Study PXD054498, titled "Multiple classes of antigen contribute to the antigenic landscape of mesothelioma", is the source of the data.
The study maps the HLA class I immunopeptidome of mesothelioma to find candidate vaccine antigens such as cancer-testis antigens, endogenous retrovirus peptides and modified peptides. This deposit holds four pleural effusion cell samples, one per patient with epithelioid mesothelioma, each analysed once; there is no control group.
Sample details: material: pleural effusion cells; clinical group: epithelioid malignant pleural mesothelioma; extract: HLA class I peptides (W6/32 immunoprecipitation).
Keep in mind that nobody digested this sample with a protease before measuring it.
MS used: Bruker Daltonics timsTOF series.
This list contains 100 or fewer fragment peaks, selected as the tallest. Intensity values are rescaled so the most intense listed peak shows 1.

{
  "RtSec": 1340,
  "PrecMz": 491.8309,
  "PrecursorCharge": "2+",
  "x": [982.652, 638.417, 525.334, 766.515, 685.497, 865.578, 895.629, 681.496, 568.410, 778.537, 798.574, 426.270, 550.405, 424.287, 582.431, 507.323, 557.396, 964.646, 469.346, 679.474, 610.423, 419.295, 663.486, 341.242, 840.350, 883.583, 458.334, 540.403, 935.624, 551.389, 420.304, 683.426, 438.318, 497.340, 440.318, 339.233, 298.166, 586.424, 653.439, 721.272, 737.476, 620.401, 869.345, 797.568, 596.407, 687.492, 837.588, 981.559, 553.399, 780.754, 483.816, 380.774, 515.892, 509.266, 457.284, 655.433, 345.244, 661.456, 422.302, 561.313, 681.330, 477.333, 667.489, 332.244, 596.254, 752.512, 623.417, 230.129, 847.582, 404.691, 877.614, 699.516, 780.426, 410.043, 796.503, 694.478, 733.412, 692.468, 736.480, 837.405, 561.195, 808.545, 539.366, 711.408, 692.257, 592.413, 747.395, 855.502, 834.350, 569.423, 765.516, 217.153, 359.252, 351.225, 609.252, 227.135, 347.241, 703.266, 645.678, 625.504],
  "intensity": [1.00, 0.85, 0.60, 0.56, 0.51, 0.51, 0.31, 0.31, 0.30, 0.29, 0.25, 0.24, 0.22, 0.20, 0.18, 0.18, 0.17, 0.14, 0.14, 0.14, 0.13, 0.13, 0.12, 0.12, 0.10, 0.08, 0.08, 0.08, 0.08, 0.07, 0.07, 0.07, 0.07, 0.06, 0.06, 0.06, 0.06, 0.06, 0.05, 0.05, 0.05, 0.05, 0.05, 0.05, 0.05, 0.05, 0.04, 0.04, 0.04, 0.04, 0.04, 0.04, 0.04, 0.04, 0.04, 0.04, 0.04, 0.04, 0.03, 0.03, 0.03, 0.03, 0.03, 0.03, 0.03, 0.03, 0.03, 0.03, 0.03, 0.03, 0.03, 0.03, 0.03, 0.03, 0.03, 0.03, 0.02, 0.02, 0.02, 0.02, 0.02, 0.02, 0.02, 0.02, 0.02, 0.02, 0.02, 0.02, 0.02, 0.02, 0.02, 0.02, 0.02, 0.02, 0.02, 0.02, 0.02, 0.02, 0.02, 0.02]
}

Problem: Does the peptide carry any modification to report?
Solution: The answer is no.

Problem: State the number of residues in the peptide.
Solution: It contains 9 residues.

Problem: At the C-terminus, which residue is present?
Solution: It is valine (V).

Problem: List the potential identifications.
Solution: SPIKVIKVV (99%)

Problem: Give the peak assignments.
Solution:
mz,ion
217.153,y2
298.166,b3
339.233,internal-PIK
345.244,y3
424.287,b8-18^2
426.270,b4
440.318,y4-18
458.334,y4
469.346,internal-KVIK
497.340,a5
507.323,b5-18
525.334,b5
551.389,internal-PIKVI
557.396,y5
610.423,a6
620.401,b6-18
638.417,b6
679.474,internal-PIKVIK
685.497,y6
766.515,b7
798.574,y7
837.588,a8
847.582,b8-18
865.578,b8
895.629,y8
982.652,p

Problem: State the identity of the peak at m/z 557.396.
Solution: m/z 557.396: y5, the last 5 residues (VIKVV), charge 1+.

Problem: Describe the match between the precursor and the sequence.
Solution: Theory gives m/z 491.8366; the error is then -11.6 ppm.

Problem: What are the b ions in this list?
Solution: b3, b4, b5, b6, b7 and b8.